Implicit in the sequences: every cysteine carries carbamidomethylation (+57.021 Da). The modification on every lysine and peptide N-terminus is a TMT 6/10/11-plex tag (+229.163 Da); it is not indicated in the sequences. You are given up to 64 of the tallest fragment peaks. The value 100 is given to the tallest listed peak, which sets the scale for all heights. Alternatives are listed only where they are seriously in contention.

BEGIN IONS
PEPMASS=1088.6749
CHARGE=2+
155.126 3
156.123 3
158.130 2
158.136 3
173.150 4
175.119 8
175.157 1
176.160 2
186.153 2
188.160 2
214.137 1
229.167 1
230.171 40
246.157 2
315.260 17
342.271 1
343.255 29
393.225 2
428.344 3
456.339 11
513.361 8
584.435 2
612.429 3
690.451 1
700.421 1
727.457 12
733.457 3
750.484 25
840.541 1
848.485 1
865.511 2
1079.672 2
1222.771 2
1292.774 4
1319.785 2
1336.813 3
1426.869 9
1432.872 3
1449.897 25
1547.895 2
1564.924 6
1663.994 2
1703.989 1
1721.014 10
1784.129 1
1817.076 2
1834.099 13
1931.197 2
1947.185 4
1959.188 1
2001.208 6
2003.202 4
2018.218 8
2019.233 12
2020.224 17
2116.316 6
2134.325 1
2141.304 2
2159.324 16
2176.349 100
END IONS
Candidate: IIGVDINKDKFAR
Est. probability: 0.99
Theoretical neutral mass: 2175.3348 Da | Precursor mass error: +0.2 ppm | Intensity explained: 77% | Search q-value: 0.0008 | From protein: Alcohol dehydrogenase class-3 (ADH5, P11766)
Explained peaks: 2176.349 = prec; 230.171 = tag ion; 343.255 = b1; 1449.897 = y8; 750.484 = y4; 315.260 = a1; 1834.099 = y12; 727.457 = b5; 456.339 = b2; 1721.014 = y11; 1426.869 = b9; 175.119 = y1; 513.361 = b3; 1564.924 = y9; 612.429 = b4; 1432.872 = y8-NH3; 1336.813 = y7; 733.457 = y4-NH3; 428.344 = a2; 1817.076 = y12-NH3; 1079.672 = prec-H2O++; 865.511 = y5; 1547.895 = y9-NH3; 584.435 = a4; 1931.197 = b11; 1319.785 = y7-NH3; 246.157 = y2; 1663.994 = y10; 393.225 = y3; 1222.771 = y6; 840.541 = b6; 848.485 = y5-NH3; 700.421 = int. DINK; 1703.989 = y11-NH3; 1784.129 = b10

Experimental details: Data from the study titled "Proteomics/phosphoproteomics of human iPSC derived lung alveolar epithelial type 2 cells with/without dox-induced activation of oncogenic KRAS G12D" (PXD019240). The sample derives from Homo sapiens. Proteins were subjected to digestion with trypsin. The spectra were recorded on Q Exactive HF-X. The software merged each recognised isotope cluster into one peak at charge 1.